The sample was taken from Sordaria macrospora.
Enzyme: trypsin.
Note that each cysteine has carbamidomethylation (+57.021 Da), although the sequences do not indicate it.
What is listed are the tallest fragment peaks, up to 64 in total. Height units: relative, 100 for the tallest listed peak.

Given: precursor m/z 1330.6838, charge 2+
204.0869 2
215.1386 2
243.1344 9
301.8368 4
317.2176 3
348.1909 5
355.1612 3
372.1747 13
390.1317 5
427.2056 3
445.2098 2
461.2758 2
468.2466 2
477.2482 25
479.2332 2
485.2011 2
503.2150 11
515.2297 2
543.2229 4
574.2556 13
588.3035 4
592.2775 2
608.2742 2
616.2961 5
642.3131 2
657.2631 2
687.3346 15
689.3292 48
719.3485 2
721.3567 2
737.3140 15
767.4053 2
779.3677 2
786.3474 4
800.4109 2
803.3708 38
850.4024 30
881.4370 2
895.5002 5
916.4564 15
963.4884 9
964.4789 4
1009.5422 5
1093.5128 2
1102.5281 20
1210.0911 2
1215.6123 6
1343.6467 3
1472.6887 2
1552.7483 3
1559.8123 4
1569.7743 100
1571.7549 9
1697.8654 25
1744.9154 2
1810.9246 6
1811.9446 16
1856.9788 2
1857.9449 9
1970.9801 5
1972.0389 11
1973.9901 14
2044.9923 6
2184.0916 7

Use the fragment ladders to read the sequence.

Given a precursor m/z of 1330.6838 and a charge of 2+, the neutral mass equals 2659.353 Da.

Reading from the C-terminal end, the y series starts at water plus a proton (19.018):
y? 317.2176: +298.1998 = a gap, not read here
y? 477.2482: +160.0306 = C(+57.02)
y? 592.2775: +115.0293 = D
y? 689.3292: +97.0517 = P
y? 803.3708: +114.0416 = N
y? 916.4564: +113.0856 = L/I
y? 1102.5281: +186.0717 = W
y? 1215.6123: +113.0842 = L/I
y? 1569.7743: +354.1620 = a gap, not read here
y? 1697.8654: +128.0911 = K
Step from the last y ion to MH+: 962.49 = a gap, not read here

From the N-terminus, the b series, with one proton (1.007) as its origin:
b2 243.1344: +242.1271 = perhaps E + L/I, or K + N (order unknown)
b3 372.1747: +129.0403 = E
b4 503.2150: +131.0403 = M
b5 616.2961: +113.0811 = L/I
b6 687.3346: +71.0385 = A
b7 850.4024: +163.0678 = Y
b8 963.4884: +113.0860 = L/I
b? 1744.9154: +781.4270 = a gap, not read here
b? 1972.0389: +227.1235 = perhaps A + R, or L/I + N, or Q + V (order unknown)

That gives [gap 242.1271]EMLAYLK[gap 354.1620]LWLNPDC[gap 298.1998]; these steps do not settle the rest. L stands for leucine or isoleucine, which have the same mass.

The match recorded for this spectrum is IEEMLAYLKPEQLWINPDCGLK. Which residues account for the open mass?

IE accounts for the 242.1271 gap (calc. 242.127).
PEQ accounts for the 354.1620 gap (calc. 354.154).
GLK accounts for the 298.1998 gap (calc. 298.200).
The whole peptide comes to 2659.339 Da, against 2659.353 measured.

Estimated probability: 0.99
Matched peaks:
ion	m/z
a2	215.1386
b2	243.1344
y3	317.2176
int(LAY)	348.1909
int(PEQ)	355.1612
b3	372.1747
int(EEM)	390.1317
int(EMLA)	445.2098
int(LAYL)	461.2758
int(PEQL)	468.2466
y4	477.2482
int(MLAY)	479.2332
b4-H2O	485.2011
b4	503.2150
int(PDCGL)	543.2229
y5-H2O	574.2556
a5	588.3035
y5	592.2775
b5	616.2961
b6	687.3346
y6	689.3292
int(PEQLWI)	767.4053
y7-NH3	786.3474
y7	803.3708
b7	850.4024
y8	916.4564
b8	963.4884
y9	1102.5281
y10	1215.6123
y13-NH3	1552.7483
y13	1569.7743
y14	1697.8654
b14	1744.9154
y15	1810.9246
b15	1857.9449
b16	1972.0389
y16	1973.9901
b18	2184.0916